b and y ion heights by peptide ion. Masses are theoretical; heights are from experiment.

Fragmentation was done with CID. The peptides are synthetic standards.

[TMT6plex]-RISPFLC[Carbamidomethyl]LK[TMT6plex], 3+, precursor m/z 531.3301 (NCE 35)
188.642 10 y1++
193.639 40 b1++
245.184 30 y2++
250.181 10 b2++
293.697 80 b3++
325.199 160 y3++
342.224 30 b4++
376.276 939 y1
381.741 30 y4++
386.271 40 b1
415.758 440 b5++
455.275 10 y5++
472.300 949 b6++
489.360 879 y2
499.355 30 b2
503.801 90 y6++
552.315 480 b7++
586.387 60 b3
603.860 40 y8++
608.857 370 b8++
649.390 999 y3
683.440 10 b4
762.474 230 y4
830.509 280 b5
909.543 30 y5
943.593 120 b6
1006.596 50 y6
1093.628 10 y7
1103.623 20 b7

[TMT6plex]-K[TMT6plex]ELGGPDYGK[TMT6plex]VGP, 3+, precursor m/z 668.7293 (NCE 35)
294.218 30 b1++
358.739 70 b2++
415.281 70 b3++
443.792 40 b4++
472.302 80 b5++
520.829 20 b6++
531.295 20 y8++
559.806 20 y9++
578.342 999 b7++
587.428 80 b1
588.317 20 y10++
629.418 30 y4
644.859 789 y11++
686.440 60 y5
688.385 30 b9++
716.471 20 b2
829.555 30 b3
849.503 180 y6
867.014 50 b10++
886.576 30 b4
916.548 60 b11++
943.598 30 b5
945.059 20 b12++
964.530 10 y7
1061.583 20 y8
1118.604 10 y9
1155.677 20 b7
1175.626 20 y10
1288.710 10 y11

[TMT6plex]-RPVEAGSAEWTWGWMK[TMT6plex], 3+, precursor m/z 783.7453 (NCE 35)
356.221 20 b4++
376.276 160 y1
386.271 30 b1
463.766 30 b7++
468.752 10 y5++
499.285 70 b8++
507.316 400 y2
519.276 10 y6++
563.806 410 b9++
612.315 20 y7++
656.846 330 b10++
676.837 20 y8++
693.396 360 y3
707.370 549 b11++
711.435 30 b4
712.355 10 y9++
750.417 999 y4
755.871 10 y10++
800.409 190 b12++
819.900 60 y12++
828.920 569 b13++
839.494 10 b6
921.960 360 b14++
926.526 20 b7
936.496 350 y5
982.482 10 y15++
987.480 170 b15++
997.563 50 b8
1037.544 170 y6
1126.605 140 b9
1223.623 60 y7
1312.685 50 b10
1413.732 60 b11
1656.833 20 b13

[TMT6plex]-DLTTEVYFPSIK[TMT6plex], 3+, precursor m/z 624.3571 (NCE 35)
245.184 11 y2++
337.226 527 y4++
345.197 34 b1
376.276 438 y1
410.760 269 y5++
458.281 34 b2
489.360 135 y2
492.292 90 y6++
541.826 22 y7++
559.329 56 b3
576.392 168 y3
606.347 157 y8++
656.871 34 y9++
660.377 34 b4
673.445 999 y4
763.937 22 y11++
789.419 79 b5
820.513 112 y5
888.488 224 b6
983.576 22 y6
1051.551 269 b7
1198.619 224 b8

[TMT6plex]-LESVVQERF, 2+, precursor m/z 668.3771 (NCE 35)
322.187 340 y2
339.682 10 y5++
343.254 270 b1
451.230 80 y3
472.297 589 b2
497.254 30 y8++
559.329 260 b3
579.289 110 y4
585.838 999 b8++
658.397 719 b4
678.357 180 y5
757.466 779 b5
777.425 100 y6
864.457 679 y7
885.524 509 b6
993.500 579 y8
1014.567 589 b7